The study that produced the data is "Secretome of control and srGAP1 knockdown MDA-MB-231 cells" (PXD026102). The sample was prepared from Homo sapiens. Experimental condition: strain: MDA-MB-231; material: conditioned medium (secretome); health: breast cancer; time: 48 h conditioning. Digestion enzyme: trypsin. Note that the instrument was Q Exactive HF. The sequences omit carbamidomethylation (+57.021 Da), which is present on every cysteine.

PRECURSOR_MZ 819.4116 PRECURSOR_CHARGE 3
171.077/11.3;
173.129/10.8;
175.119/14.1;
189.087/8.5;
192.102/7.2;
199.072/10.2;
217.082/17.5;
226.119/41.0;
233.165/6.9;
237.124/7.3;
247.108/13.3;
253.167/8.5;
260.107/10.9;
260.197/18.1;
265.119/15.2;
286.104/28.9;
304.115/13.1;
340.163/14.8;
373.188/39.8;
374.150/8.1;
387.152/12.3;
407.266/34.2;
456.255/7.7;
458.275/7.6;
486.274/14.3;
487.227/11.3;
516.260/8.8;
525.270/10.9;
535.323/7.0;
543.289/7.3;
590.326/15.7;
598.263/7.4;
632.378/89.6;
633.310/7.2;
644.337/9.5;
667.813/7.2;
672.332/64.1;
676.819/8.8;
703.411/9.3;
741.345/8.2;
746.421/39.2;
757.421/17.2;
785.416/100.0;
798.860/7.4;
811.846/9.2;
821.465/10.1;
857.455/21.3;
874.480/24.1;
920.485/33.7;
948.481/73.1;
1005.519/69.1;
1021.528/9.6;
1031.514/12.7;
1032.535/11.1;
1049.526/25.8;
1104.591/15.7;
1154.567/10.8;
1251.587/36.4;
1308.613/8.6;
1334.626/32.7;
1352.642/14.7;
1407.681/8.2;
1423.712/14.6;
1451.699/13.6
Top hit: IRGESELYTSDTVMQNPQFIK
Conf.: 0.99
Also possible: none
Precursor error: +3.1 ppm
Cleavages seen: 15 of 20
Protein: Semaphorin-7A (SEMA7A, O75326)
Position in protein: 206-226
Species: Homo sapiens
Fragment annotation:
171.08 int(TS-H2O)
189.09 int(TS)
199.07 int(ES-H2O)
217.08 int(ES)
226.12 int(PQ)
237.12 int(YT-CO)
247.11 int(YT-H2O)
253.17 b2-NH3
260.11 int(MQ)
260.20 y2
265.12 int(YT)
286.10 int(TSD-H2O)
304.12 int(TSD)
340.16 int(QNP)
373.19 int(PQF)
374.15 int(MQN)
407.27 y3
456.26 b4
486.27 int(PQFI)
487.23 int(NPQF)
516.26 b9-H2O^2
525.27 b9^2
535.32 y4
543.29 b5
632.38 y5
644.34 a6
667.81 b12-H2O^2
672.33 b6
676.82 b12^2
746.42 y6
757.42 a7
785.42 b7
857.46 y7-NH3
874.48 y7
920.49 a8
948.48 b8
1005.52 y8
1021.53 a9
1031.51 b9-H2O
1049.53 b9
1104.59 y9
1251.59 b11
1334.63 b12-H2O
1352.64 b12
1423.71 a13
1451.70 b13